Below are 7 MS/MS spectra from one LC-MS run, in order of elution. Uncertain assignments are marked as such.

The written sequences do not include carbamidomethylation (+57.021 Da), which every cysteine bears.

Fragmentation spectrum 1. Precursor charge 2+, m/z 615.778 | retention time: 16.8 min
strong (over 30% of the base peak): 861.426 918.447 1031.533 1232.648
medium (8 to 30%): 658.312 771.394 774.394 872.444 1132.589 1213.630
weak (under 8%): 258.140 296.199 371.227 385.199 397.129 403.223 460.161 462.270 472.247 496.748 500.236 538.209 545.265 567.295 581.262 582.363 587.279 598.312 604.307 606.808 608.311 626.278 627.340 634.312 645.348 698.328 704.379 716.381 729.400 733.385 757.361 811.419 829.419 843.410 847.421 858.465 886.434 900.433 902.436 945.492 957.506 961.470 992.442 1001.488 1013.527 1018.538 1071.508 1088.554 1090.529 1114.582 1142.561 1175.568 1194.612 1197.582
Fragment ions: b4 at 460.161 | y4 at 472.247 | y5 at 587.279 | b6-H2O at 626.278 | y6 at 658.312 | y7 at 771.394 | y8 at 872.444 | y9 at 1001.488
Call: NN(deam)ETLADPEAR
Est. probability: 0.70
Runners-up: N(deam)NETLADPEAR 0.15
From protein: Elongation factor 3 (PDIGIT_LOCUS7130, A0A9W4UFS0)
Species: Periconia digitata

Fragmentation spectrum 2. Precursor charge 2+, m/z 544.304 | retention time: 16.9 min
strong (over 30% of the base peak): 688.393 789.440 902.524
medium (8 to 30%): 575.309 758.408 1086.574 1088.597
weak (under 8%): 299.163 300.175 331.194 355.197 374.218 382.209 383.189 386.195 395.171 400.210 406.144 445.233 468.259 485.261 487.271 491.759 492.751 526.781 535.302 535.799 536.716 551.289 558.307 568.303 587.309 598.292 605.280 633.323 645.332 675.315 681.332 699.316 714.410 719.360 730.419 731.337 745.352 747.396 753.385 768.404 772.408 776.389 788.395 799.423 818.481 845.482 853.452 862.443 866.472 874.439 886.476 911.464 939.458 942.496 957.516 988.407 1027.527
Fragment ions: b4-H2O at 382.209 | b4-NH3 at 383.189 | prec-H2O++ at 535.302 | prec-NH3++ at 535.799 | y6 at 575.309 | y7 at 688.393 | b8-NH3 at 768.404 | y8-NH3 at 772.408 | y8 at 789.440 | b9-H2O at 866.472 | y9 at 902.524
Call: ANITISNAVGK
Est. probability: 0.70

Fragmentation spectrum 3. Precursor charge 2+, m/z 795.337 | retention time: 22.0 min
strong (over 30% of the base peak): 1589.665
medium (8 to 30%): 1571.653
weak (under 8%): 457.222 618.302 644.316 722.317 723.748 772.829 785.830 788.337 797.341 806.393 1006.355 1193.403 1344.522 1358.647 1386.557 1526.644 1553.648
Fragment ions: b13++ at 722.317
Call: AITDCGFEHPSEVQ
Est. probability: 0.45

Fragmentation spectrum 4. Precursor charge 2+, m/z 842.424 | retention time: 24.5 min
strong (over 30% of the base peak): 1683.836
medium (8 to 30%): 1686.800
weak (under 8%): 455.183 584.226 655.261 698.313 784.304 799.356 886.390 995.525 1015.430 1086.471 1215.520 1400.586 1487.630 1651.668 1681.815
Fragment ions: b8 at 995.525
Call: KPEQLWVNPDCGLK
Est. probability: 0.30

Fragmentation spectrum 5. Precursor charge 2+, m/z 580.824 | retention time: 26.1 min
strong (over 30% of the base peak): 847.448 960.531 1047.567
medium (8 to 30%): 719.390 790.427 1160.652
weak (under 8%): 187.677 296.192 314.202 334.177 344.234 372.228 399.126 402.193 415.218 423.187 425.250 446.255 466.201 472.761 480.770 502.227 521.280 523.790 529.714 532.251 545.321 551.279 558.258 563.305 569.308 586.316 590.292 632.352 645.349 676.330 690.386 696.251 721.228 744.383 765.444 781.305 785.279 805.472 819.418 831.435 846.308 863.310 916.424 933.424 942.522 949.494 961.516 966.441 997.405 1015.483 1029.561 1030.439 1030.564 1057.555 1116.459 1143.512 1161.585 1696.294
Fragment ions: b3-H2O at 296.192 | b3 at 314.202 | y9-H2O++ at 415.218 | y4 at 446.255 | y10++ at 480.770 | y5 at 545.321 | y6 at 632.352 | y7 at 719.390 | y8 at 790.427 | y9 at 847.448 | y10-H2O at 942.522 | y10 at 960.531 | y11-H2O at 1029.561 | y11-H2O iso1 at 1030.564 | y11 at 1047.567 | prec at 1160.652
Call: ISIGASSVLADK
Est. probability: 0.99
Modified residues: none
Monoisotopic mass: 1159.6449 Da
Intensity explained: 74%
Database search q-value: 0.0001
From protein: C-1-tetrahydrofolate synthase, cytoplasmic (PDIGIT_LOCUS15398, A0A9W4UXH0)
Species: Periconia digitata

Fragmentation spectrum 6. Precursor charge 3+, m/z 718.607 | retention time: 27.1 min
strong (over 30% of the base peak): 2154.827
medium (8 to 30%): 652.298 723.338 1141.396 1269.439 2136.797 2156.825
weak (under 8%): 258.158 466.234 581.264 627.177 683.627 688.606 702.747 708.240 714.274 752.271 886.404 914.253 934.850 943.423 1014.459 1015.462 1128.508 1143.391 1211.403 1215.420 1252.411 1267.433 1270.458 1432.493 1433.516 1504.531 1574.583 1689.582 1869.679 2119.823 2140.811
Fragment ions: a2 at 258.158 | y4 at 466.234 | y5 at 581.264 | y6 at 652.298 | b6-NH3 at 714.274 | y7 at 723.338 | y8 at 886.404 | y17++ at 934.850 | y9 at 943.423 | y10 at 1014.459 | y10 iso1 at 1015.462 | y11 at 1128.508 | b10 at 1211.403
Call: WVGNCNELNAGYAADGYAR with an iron(III) ion in place of three protons (+52.911 Da) (unlocalised)
Est. probability: 0.90

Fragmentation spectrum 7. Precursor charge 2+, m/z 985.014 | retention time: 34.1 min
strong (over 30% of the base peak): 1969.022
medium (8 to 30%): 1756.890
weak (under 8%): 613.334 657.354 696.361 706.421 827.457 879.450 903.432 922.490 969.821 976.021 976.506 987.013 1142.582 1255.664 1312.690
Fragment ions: b7 at 657.354 | b8-H2O at 696.361 | y6 at 706.421 | b9 at 827.457 | y8 at 922.490 | prec-H2O++ at 976.021 | prec-NH3++ at 976.506 | y10 at 1142.582 | y11 at 1255.664 | y12 at 1312.690 | y17 at 1756.890 | prec at 1969.022
Call: LVTGANTGIGYDTALYLAR
Est. probability: 0.90
Modified residues: none
Monoisotopic mass: 1968.0316 Da
Intensity explained: 92%
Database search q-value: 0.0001
From protein: Short chain dehydrogenase (PDIGIT_LOCUS2710, A0A9W4U8N1)
Species: Periconia digitata

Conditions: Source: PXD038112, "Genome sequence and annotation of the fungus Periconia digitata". Taxon: Periconia digitata. Proteomic data were generated to support genome annotation of the fungus Periconia digitata, grown in several liquid media. Mycelium proteins were extracted sequentially with different buffers and analysed by LC-MS/MS. Sample details: strain: Y3 (CNCM I-4278); material: mycelium. Proteins were digested with trypsin. The mass spectrometer used for acquisition was timsTOF Pro.